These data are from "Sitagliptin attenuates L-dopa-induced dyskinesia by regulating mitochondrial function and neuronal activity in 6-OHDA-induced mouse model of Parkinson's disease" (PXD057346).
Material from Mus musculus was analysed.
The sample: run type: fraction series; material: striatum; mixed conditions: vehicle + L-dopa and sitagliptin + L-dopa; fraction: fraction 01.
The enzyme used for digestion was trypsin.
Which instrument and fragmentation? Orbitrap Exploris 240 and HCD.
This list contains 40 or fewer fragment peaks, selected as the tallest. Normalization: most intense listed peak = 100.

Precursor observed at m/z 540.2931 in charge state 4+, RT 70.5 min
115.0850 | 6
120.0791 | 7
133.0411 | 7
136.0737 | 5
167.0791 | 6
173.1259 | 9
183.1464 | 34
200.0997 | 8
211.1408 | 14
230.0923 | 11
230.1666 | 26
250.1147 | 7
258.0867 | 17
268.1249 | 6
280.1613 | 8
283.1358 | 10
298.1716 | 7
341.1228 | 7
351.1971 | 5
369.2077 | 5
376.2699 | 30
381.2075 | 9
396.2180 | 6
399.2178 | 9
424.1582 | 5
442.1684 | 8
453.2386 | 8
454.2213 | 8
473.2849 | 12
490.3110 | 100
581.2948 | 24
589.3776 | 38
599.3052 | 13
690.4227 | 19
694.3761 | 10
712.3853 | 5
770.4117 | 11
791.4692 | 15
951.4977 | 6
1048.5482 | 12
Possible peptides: {"QATLGAGLPISTPC[Carbamidomethyl]TTVNK[TMT6plex]": "99%"}
Chemical formula: C90[13C]4H161N24[15N]O30S
Theoretical neutral mass: 2157.1666 Da
Precursor error: -10.8 ppm
Protein match: Acetyl-CoA acetyltransferase, mitochondrial (Acat1, Q8QZT1)
Position in protein: 103-121
Taxon: Mus musculus
Residues the ladder does not order: Q1-A2, T3-G7, P9-T12
Peak labels: 376.2699 y1, 490.3110 y2, 589.3776 y3, 690.4227 y4, 791.4692 y5, 951.4977 y6, 1048.5482 y7, 200.0997 b2, 599.3052 b7, 712.3853 b8, 473.2849 y2-NH3, 283.1358 b3-H2O, 396.2180 b4-H2O, 453.2386 b5-H2O, 454.2213 b5-NH3, 581.2948 b7-H2O, 694.3761 b8-H2O, 183.1464 int LP-CO, 211.1408 int LP, 230.0923 int PC[Carbamidomethyl]-CO, 258.0867 int PC[Carbamidomethyl], 280.1613 int PIS-H2O, 298.1716 int PIS, 399.2178 int PIST, 133.0411 imm. C(cam), 230.1666 cleaved tag